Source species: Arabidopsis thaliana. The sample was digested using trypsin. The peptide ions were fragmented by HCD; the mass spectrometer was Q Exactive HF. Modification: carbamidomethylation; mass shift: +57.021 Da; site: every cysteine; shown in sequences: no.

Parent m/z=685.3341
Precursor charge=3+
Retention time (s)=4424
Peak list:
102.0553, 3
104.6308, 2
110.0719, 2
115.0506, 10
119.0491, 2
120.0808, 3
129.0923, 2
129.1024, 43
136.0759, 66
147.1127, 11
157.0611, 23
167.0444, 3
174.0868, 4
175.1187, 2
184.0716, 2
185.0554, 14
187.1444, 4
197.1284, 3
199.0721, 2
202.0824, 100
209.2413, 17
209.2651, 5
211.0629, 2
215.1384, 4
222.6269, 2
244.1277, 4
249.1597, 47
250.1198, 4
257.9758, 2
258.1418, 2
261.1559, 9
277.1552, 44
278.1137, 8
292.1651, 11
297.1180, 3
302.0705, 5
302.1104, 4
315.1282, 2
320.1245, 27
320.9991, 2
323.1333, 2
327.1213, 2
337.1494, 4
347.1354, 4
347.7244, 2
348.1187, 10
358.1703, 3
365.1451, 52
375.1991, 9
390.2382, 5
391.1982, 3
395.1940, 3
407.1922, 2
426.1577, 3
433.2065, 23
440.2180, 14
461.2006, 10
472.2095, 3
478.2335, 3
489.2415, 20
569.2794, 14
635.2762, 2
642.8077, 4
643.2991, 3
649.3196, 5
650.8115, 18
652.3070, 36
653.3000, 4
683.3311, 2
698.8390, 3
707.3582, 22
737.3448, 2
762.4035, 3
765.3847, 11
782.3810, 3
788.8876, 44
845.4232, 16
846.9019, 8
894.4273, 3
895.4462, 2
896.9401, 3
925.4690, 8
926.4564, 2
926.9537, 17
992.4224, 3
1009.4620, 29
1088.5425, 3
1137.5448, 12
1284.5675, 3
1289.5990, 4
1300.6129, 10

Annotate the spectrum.
* 147.1127 = y1 +K
* 261.1559 = y2 +N
* 375.1991 = y3 +N
* 489.2415 = y4 +N
* 652.3070 = y5 +Y
* 765.3847 = y6 +I
* 894.4273 = y7 +E
* 1009.4620 = y8 +D
* 1137.5448 = y9 +K
* 569.2794 = y9^2
* 1300.6129 = y10 +Y
* 650.8115 = y10^2
* 707.3582 = y11^2 +L
* 788.8876 = y12^2 +Y
* 845.4232 = y13^2 +L
* 926.9537 = y14^2 +Y
* 202.0824 = b2 +SN
* 365.1451 = b3 +Y
* 478.2335 = b4 +L
* 1289.5990 = b10
* 129.1024 = y1-H2O
* 244.1277 = y2-NH3
* 358.1703 = y3-NH3
* 472.2095 = y4-NH3
* 635.2762 = y5-NH3
* 992.4224 = y8-NH3
* 698.8390 = y11-NH3^2
* 184.0716 = b2-H2O
* 185.0554 = b2-NH3
* 347.1354 = b3-H2O
* 348.1187 = b3-NH3
* 461.2006 = b4-NH3
* 737.3448 = b6-NH3
* 174.0868 = a2
* 337.1494 = a3
* 249.1597 = int. YL-CO
* 250.1198 = int. NY-CO
* 277.1552 = int. YL
* 278.1137 = int. NY
* 292.1651 = int. YK
* 390.2382 = int. LYL
* 391.1982 = int. NYL
* 407.1922 = int. YKD
* 440.2180 = int. YLY
* 102.0553 = E immonium
* 136.0759 = Y immonium

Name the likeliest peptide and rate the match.
SNYLYLYKDEIYNNNK, 99%